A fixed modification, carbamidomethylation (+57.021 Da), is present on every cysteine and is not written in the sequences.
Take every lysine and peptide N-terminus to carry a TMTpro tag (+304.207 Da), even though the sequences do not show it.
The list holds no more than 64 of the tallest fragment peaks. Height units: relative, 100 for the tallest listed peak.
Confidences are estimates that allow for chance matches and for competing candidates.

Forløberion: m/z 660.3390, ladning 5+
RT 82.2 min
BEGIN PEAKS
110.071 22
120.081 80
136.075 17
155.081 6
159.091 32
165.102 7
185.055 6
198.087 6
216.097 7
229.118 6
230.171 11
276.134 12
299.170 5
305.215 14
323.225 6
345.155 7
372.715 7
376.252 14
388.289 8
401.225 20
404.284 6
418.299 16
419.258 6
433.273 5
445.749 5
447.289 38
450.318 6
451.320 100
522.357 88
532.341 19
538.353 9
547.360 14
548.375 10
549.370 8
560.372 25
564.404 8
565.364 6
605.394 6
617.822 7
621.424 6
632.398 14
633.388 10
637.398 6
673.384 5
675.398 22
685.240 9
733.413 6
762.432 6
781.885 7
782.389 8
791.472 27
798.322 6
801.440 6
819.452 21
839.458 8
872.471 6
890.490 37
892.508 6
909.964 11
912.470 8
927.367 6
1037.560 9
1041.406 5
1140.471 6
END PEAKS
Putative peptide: AALDSGAFQSVWVSTDHDEIENVAK
ID confidence: 90%
Also possible: none found
Molecular formula: C133[13C]14H227N33[15N]4O48 | Monoisotopic mass: 3296.6810 Da | Explained intensity: 59% | Bond coverage: 11 of 24 | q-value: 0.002 | Organism: Homo sapiens
Matched peaks:
BEGIN PEAKS
110.071 22 [H immonium]
120.081 80 [F immonium]
136.075 17 [unknown]
155.081 6 [unknown]
159.091 32 [W immonium]
165.102 7 [unknown]
185.055 6 [unknown]
198.087 6 [QS-H2O internal]
216.097 7 [QS internal]
229.118 6 [LD internal]
230.171 11 [unknown]
276.134 12 [FQ internal]
299.170 5 [unknown]
305.215 14 [tag ion]
323.225 6 [unknown]
345.155 7 [unknown]
372.715 7 [unknown]
376.252 14 [b1]
388.289 8 [unknown]
401.225 20 [unknown]
404.284 6 [unknown]
418.299 16 [unknown]
419.258 6 [unknown]
433.273 5 [unknown]
445.749 5 [unknown]
447.289 38 [b2]
450.318 6 [unknown]
451.320 100 [y1]
522.357 88 [y2]
532.341 19 [unknown]
538.353 9 [unknown]
547.360 14 [unknown]
548.375 10 [unknown]
549.370 8 [unknown]
560.372 25 [b3]
564.404 8 [unknown]
565.364 6 [unknown]
605.394 6 [unknown]
617.822 7 [unknown]
621.424 6 [y3]
632.398 14 [unknown]
633.388 10 [unknown]
637.398 6 [unknown]
673.384 5 [unknown]
675.398 22 [b4]
685.240 9 [unknown]
733.413 6 [unknown]
762.432 6 [b5]
781.885 7 [unknown]
782.389 8 [unknown]
791.472 27 [unknown]
798.322 6 [unknown]
801.440 6 [b6-H2O]
819.452 21 [b6]
839.458 8 [unknown]
872.471 6 [b7-H2O]
890.490 37 [b7]
892.508 6 [unknown]
909.964 11 [unknown]
912.470 8 [unknown]
927.367 6 [unknown]
1037.560 9 [b8]
1041.406 5 [unknown]
1140.471 6 [unknown]
END PEAKS

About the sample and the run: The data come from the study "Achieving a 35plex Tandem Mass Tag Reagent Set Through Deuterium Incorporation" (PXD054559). Sampled organism(s): Homo sapiens. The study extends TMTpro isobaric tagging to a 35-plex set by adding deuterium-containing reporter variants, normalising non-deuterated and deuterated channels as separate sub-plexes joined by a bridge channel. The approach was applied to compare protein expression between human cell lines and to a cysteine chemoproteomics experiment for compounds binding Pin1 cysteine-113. The sample: material: cells. Proteins were digested with trypsin. MS2 fragmentation method: HCD.